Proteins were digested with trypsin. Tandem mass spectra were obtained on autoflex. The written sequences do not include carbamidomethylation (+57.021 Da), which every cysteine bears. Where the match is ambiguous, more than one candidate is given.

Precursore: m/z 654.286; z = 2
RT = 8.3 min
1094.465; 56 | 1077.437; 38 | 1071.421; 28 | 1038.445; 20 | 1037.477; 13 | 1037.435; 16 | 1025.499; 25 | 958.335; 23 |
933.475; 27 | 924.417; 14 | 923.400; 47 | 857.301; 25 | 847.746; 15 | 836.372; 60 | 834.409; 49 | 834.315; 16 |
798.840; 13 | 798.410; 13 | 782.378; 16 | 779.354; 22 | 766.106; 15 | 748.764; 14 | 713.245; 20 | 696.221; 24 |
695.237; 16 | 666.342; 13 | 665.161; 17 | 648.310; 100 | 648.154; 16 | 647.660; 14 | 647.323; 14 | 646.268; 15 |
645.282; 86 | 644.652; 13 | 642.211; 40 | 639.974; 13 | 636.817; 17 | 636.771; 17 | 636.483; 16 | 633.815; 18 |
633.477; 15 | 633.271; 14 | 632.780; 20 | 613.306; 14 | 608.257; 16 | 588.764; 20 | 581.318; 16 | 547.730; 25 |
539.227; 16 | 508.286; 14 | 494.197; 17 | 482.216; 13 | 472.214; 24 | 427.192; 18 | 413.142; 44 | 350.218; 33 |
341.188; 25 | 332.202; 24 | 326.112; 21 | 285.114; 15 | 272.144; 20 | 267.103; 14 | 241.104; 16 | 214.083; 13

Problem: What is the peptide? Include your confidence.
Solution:
1. GGVGNSGMGSYHGK: 99%

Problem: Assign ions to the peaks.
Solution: y6 (648.31); prec-H2O^2+ (645.28); y8 (836.37); y11 (1094.47); y9 (923.40); y11-NH3 (1077.44); y3 (341.19); y11^2+ (547.73); b6 (472.21); y7 (779.35); y10 13C (1038.45); y12-NH3^2+ (588.76); y11-NH3^2+ (539.23); y10 (1037.44)

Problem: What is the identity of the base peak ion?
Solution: m/z 648.310, ion y6, the last 6 residues (GSYHGK), charge 1+.

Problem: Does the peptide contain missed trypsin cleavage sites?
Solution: There are none.

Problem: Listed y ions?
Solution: y3, y6, y7, y8, y9, y10 and y11.

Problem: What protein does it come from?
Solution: Aldehyde dehydrogenase, dimeric NADP-preferring (ALDH3A1, P30838), residues 403 to 416.